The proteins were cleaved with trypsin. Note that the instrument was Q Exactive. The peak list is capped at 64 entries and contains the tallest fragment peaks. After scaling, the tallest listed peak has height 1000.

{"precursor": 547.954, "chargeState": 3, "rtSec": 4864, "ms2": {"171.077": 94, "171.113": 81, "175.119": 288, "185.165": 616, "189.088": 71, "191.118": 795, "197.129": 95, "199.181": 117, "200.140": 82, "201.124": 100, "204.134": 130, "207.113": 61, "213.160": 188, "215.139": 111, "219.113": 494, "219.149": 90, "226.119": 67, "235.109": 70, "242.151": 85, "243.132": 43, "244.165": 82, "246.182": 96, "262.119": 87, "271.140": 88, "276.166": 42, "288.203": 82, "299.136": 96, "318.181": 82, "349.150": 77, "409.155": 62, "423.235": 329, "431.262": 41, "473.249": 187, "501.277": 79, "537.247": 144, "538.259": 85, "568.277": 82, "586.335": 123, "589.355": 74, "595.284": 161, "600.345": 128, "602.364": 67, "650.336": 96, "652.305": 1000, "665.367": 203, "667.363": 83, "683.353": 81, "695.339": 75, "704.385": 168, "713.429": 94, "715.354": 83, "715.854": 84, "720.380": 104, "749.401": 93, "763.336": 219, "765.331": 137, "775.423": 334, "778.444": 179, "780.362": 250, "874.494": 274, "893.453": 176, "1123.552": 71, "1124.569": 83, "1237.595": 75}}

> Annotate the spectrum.
* 175.119 = y1
* 276.166 = y2
* 423.235 = y3
* 538.259 = y4
* 595.284 = y5
* 652.305 = y6
* 780.362 = y7
* 893.453 = y8
* 715.354 = y12²⁺
* 213.160 = b2
* 602.364 = b5
* 749.401 = b6
* 763.336 = y7-NH3
* 1123.552 = y10-CH4SO
* 1237.595 = y11-CH4SO
* 683.353 = y12-CH4SO²⁺
* 219.149 = b4-H2O²⁺
* 185.165 = a2
* 409.155 = NFM(+15.99) internal
* 537.247 = KNFM(+15.99) internal
* 715.854 = y12²⁺ 13C

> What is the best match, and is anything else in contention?
VIKNFM(+15.99)IQGGDFTR, 99%